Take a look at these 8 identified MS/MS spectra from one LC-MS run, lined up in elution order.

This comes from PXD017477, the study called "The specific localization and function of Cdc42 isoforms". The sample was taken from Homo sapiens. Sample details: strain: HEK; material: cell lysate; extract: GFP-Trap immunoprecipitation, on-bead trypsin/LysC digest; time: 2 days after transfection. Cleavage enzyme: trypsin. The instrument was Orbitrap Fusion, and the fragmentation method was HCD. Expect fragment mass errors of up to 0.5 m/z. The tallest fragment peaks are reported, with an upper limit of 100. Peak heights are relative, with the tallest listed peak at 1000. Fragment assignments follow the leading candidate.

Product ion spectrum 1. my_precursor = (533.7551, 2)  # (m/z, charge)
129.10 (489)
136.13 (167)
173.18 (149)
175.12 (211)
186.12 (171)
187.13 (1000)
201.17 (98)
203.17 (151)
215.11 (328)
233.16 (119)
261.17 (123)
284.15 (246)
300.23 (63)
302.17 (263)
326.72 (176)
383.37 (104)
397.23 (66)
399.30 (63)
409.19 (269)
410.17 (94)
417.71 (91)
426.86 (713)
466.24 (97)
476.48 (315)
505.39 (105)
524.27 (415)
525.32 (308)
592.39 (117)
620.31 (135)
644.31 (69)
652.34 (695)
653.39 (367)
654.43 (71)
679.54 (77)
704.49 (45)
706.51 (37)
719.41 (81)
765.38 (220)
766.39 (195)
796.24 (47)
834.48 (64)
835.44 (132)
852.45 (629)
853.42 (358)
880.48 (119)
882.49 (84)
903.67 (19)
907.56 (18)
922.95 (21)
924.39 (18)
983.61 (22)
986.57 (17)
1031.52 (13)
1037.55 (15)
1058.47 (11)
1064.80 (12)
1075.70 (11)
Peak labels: y1 +R 175.12 | y3 +CM 409.19 | y4 +D 524.27 | y5 +K 652.34 | y5++ 326.72 | y6 +L 765.38 | y6++ 383.37 | y7 +S 852.45 | y7++ 426.86 | y8++ +V 476.48 | b2 +DV 215.11 | b3 +S 302.17 | y7-H2O 834.48 | y7-NH3 835.44 | y7-H2O++ 417.71 | b3-H2O 284.15 | b4-H2O 397.23 | a2 187.13 | y3 M+1 410.17 | y5 M+1 653.39 | y7 M+1 853.42
Interpretation: DVSLKDCMR (good)

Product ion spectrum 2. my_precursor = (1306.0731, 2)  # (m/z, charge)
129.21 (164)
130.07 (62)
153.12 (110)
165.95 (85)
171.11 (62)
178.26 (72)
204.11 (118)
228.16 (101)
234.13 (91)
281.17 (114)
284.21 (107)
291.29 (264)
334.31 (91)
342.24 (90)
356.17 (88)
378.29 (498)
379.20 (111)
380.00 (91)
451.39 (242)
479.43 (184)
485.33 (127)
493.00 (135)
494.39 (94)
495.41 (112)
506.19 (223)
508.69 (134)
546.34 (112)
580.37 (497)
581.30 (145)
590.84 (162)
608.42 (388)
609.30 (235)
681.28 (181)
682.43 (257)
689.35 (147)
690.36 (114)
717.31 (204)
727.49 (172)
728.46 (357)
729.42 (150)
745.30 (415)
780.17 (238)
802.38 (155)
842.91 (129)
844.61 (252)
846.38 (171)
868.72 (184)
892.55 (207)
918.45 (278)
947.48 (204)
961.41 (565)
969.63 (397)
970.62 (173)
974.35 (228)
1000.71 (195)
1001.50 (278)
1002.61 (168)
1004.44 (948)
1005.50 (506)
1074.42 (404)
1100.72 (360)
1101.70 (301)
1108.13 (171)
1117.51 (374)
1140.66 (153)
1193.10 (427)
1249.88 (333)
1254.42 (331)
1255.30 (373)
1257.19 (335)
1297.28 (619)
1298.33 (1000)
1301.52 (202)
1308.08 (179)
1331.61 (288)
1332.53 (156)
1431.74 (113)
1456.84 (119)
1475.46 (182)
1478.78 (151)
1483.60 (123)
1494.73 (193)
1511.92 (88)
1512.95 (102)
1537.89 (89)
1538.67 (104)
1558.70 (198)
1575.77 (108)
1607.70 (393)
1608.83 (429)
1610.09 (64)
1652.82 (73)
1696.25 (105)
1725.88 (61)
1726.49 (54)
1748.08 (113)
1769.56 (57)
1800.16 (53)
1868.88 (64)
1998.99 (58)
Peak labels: y2 +GK 204.11 | y3 +S 291.29 | y4 +S 378.29 | y5 +D 493.00 | y6 +S 580.37 | y7 +T 681.28 | y8 +Y 844.61 | y9 +C 947.48 | y10 +G 1004.44 | y11 +I 1117.51 | y14 +QEY 1537.89 | y22++ 1249.88 | b2 +IN 228.16 | b3 +N 342.24 | b4 +H 479.43 | b5 +E 608.42 | b6 +H 745.30 | b7 +T 846.38 | b8 +D 961.41 | b9 +I 1074.42 | b11 +QE 1331.61 | b12 +Y 1494.73 | b13 +I 1607.70 | y1-H2O 129.21 | b6-H2O 727.49 | b6-NH3 728.46 | a4 451.39 | a6 717.31 | precursor-H2O++ 1297.28 | y4 M+1 379.20 | y6 M+1 581.30 | b6-NH3 M+1 729.42 | y10 M+1 1005.50 | b11 M+1 1332.53 | b13 M+1 1608.83
Interpretation: INNHEHTDIQEYIGCYTSDSSGK (good)

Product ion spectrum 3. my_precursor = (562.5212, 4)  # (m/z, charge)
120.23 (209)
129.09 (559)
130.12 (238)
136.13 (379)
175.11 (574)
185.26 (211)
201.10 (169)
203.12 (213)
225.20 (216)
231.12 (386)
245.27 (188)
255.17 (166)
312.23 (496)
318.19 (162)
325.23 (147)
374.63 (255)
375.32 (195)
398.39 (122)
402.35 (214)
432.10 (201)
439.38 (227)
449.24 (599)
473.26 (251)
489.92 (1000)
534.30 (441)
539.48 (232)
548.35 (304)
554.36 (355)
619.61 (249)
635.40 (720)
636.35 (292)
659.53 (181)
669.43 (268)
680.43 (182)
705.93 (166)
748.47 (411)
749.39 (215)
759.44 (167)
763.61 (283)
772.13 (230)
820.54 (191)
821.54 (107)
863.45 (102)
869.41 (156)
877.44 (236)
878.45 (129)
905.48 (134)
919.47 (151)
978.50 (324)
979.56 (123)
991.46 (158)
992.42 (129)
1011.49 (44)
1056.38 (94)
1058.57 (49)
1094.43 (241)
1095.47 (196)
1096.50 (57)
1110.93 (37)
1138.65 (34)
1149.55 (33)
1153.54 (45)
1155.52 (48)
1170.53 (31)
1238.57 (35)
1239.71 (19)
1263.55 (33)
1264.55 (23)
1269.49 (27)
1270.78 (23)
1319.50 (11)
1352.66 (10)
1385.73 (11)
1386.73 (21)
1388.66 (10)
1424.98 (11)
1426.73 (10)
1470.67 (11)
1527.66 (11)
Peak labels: y1 +R 175.11 | y2 +H 312.23 | y3 +H 449.24 | y3++ 225.20 | y4 +V 548.35 | y5 +S 635.40 | y5++ 318.19 | y6 +L 748.47 | y7 +E 877.44 | y7++ 439.38 | y8 +T 978.50 | y8++ 489.92 | y9++ +V 539.48 | y12++ +DDC 705.93 | y13++ +D 763.61 | b9++ 534.30 | b10 +C 1170.53 | b11 +V 1269.49 | b10-NH3 1153.54 | b12-H2O 1352.66 | imm F 120.23 | y5 M+1 636.35 | y6 M+1 749.39 | y7 M+1 878.45 | y8 M+1 979.56
Interpretation: NPFIHLDDDCVTELSVHHR (good)

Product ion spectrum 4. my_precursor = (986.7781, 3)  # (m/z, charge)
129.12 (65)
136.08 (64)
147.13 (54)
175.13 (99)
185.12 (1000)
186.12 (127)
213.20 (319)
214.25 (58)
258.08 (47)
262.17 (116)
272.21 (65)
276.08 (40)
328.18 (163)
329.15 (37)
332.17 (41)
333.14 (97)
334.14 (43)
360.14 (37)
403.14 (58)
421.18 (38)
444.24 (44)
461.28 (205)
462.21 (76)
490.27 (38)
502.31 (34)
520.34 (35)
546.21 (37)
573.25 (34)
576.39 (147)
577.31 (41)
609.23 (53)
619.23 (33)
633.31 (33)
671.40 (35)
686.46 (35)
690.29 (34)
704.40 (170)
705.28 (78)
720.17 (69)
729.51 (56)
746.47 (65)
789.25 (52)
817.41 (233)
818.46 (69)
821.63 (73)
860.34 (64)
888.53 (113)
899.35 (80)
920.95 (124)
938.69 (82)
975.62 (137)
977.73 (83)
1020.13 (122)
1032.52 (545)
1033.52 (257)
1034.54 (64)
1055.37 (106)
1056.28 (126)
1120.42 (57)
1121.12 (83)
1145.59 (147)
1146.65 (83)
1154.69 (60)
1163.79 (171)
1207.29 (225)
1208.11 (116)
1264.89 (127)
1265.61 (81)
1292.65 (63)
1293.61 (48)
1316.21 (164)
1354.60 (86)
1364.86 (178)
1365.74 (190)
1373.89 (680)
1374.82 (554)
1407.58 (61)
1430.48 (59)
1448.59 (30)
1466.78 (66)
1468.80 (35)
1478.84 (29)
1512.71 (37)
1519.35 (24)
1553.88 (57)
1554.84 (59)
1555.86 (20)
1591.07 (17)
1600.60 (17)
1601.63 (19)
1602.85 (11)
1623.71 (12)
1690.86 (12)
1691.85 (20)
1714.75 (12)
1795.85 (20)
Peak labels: y1 +R 175.13 | y2 +S 262.17 | y3 +A 333.14 | y4 +Q 461.28 | y5 +D 576.39 | y6 +Q 704.40 | y7 +L 817.41 | y8 +A 888.53 | y9 +S 975.62 | y10 +G 1032.52 | y11 +I 1145.59 | y12 +F 1292.65 | y14 +SS 1466.78 | y15 +S 1553.88 | y16 +H 1690.86 | y18++ +AN 938.69 | y19++ +Y 1020.13 | y22++ +SEA 1163.79 | y23++ +S 1207.29 | y24++ +D 1264.89 | y25++ +C 1316.21 | y26++ +D 1373.89 | b2 +VI 213.20 | b3 +D 328.18 | b5 +CD 546.21 | b6 +S 633.31 | b7 +S 720.17 | y4-NH3 444.24 | a2 185.12 | y20++ or a10 1055.37 | imm Y 136.08 | y4 M+1 462.21 | y5 M+1 577.31 | y6 M+1 705.28 | y7 M+1 818.46 | y10 M+1 1033.52 | y11 M+1 1146.65 | y12 M+1 1293.61 | y15 M+1 1554.84
Interpretation: VIDCDSSEAYANHSSSFIGSALQDQASR (good)

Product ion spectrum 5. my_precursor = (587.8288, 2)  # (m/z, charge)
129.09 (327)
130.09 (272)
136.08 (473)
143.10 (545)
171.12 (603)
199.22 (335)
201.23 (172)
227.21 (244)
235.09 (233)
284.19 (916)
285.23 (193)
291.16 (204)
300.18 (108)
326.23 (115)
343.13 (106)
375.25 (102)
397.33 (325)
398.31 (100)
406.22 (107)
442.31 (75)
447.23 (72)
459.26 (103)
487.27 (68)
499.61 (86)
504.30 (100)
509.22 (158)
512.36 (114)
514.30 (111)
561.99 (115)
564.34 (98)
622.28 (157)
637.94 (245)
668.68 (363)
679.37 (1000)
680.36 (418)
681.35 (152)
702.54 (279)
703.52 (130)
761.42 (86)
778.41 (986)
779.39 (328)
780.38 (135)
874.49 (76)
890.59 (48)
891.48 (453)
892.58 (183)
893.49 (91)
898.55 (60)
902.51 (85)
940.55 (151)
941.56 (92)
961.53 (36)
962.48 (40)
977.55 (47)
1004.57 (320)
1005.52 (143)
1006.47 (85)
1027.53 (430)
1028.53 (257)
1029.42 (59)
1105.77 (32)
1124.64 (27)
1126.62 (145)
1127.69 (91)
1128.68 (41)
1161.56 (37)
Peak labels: y3 +SGK 291.16 | y4 +D 406.22 | y5 +C 509.22 | y6 +L 622.28 | y7 +G 679.37 | y8 +V 778.41 | y9 +L 891.48 | y10 +L 1004.57 | b2 +AV 171.12 | b3 +L 284.19 | b4 +L 397.33 | y1-H2O 129.09 | y9-NH3 874.49 | a2 143.10 | b4 M+1 398.31 | y7 M+1 680.36 | y8 M+1 779.39 | y9 M+1 892.58 | y10 M+1 1005.52
Interpretation: AVLLVGLCDSGK (good)

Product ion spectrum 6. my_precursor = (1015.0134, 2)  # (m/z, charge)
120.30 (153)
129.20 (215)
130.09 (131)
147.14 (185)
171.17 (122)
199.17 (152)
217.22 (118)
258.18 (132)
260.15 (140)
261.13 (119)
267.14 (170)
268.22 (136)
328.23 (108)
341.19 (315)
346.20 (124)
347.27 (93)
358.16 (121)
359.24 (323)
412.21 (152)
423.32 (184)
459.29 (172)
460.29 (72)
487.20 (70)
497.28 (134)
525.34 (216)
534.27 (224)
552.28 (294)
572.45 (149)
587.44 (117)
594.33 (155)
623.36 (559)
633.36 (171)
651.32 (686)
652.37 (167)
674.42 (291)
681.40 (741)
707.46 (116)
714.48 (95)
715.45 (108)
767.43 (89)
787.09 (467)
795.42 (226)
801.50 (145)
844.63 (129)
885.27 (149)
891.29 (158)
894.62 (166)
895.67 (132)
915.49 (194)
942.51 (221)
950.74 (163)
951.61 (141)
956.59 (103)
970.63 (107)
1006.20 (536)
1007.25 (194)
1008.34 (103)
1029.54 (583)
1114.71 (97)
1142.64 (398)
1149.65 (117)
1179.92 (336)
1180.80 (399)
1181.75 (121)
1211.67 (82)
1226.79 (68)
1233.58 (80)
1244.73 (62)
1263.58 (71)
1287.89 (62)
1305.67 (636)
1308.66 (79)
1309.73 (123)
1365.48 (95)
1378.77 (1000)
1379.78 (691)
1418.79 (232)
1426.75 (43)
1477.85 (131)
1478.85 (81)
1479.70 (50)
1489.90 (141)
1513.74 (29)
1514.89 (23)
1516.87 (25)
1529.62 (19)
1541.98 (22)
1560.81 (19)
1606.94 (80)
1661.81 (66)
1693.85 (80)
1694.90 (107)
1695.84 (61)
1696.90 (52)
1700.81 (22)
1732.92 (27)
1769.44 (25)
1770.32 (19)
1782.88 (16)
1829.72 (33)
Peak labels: y1 +K 147.14 | y2 +I 260.15 | y3 +Y 423.32 | y6 +CLQ 767.43 | y12 1378.77 | y13 +V 1477.85 | y17++ 950.74 | b5 552.28 | b6 +V 651.32 | b11 1149.65 | b13 +LC 1365.48 | b15 +LQ 1606.94 | y1-H2O 129.20 | y11-H2O 1263.58 | y15-H2O 1693.85 | y15-NH3 1694.90 | b6-H2O 633.36 | b12-H2O 1244.73 | a6 623.36 | b5-H2O or y4-NH3 534.27 | precursor-H2O++ 1006.20 | b6 M+1 652.37 | y12 M+1 1379.78 | y15-NH3 M+1 1695.84
Interpretation: EMGPHVPNVTSLCLQYIK (good)

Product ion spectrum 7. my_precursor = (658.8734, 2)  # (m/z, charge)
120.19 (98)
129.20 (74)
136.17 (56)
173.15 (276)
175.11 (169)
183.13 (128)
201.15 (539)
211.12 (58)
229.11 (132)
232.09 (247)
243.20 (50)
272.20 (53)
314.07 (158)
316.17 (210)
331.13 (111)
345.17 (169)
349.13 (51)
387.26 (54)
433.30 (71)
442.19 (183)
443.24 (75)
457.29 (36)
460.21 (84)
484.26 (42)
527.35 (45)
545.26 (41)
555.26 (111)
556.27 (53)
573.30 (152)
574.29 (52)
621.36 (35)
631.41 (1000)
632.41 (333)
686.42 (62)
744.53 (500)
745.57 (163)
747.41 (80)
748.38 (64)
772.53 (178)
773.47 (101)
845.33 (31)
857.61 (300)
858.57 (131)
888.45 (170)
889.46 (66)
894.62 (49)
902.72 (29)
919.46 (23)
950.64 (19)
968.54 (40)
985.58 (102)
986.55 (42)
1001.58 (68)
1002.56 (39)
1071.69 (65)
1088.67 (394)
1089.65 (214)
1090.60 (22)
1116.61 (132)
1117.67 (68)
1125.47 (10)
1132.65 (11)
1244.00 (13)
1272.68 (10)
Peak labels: y1 +R 175.11 | y3 +LV 387.26 | y5 +PF 631.41 | y5++ 316.17 | y6 +L 744.53 | y7 +L 857.61 | y8 +Q 985.58 | y9 +C 1088.67 | b2 +EV 229.11 | b4 +CQ 460.21 | b5 +L 573.30 | b6 +L 686.42 | y8-NH3 968.54 | y9-NH3 1071.69 | b2-H2O 211.12 | b3-H2O 314.07 | b4-H2O 442.19 | b5-H2O 555.26 | a2 201.15 | a5 545.26 | imm F 120.19 | b5 M+1 574.29 | y5 M+1 632.41 | y6 M+1 745.57 | y7 M+1 858.57 | y8 M+1 986.55 | y9 M+1 1089.65
Interpretation: EVCQLLPFLVR (good)

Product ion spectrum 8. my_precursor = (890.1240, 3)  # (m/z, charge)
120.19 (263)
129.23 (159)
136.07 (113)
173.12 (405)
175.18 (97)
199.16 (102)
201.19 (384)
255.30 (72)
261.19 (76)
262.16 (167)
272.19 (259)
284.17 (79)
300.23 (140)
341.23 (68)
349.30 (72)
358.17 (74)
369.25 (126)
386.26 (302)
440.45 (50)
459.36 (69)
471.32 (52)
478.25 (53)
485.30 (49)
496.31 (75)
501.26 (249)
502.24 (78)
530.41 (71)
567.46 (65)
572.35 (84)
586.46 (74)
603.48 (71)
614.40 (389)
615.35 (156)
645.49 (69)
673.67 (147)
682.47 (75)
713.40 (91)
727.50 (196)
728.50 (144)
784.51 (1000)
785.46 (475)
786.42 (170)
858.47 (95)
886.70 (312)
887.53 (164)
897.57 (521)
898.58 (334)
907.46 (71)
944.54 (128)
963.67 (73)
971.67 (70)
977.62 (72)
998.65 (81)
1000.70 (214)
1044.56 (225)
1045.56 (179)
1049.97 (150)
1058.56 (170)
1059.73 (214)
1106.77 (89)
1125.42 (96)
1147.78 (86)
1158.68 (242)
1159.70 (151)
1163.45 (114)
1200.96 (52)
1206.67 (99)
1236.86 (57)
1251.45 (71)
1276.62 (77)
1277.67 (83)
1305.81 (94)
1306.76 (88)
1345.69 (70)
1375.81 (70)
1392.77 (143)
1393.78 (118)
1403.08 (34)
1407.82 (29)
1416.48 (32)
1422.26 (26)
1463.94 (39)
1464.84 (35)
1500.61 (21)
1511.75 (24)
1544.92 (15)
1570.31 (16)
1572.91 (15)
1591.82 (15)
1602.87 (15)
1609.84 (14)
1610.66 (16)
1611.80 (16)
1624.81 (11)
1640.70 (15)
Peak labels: y1 +R 175.18 | y2 +P 272.19 | y3 +N 386.26 | y4 +D 501.26 | y5 +L 614.40 | y6 +L 727.50 | y7 +G 784.51 | y8 +L 897.57 | y9 +F 1044.56 | y10 +N 1158.68 | y11 +F 1305.81 | y12 +S 1392.77 | y13 +A 1463.94 | b2 +TV 201.19 | b3 +V 300.23 | b5 +NG 471.32 | b9 944.54 | b10 +N 1058.56 | b11++ +F 603.48 | b12 +A 1276.62 | b13++ +S 682.47 | b15 +FN 1624.81 | b16++ +F 886.70 | y3-NH3 369.25 | y12-NH3 1375.81 | b13-H2O 1345.69 | a2 173.12 | imm F 120.19 | y4 M+1 502.24 | y5 M+1 615.35 | y7 M+1 785.46 | y8 M+1 898.58 | y9 M+1 1045.56 | y10 M+1 1159.70 | y11 M+1 1306.76 | y12 M+1 1393.78 | y13 M+1 1464.84
Interpretation: TVVNGKECINFASFNFLGLLDNPR (good)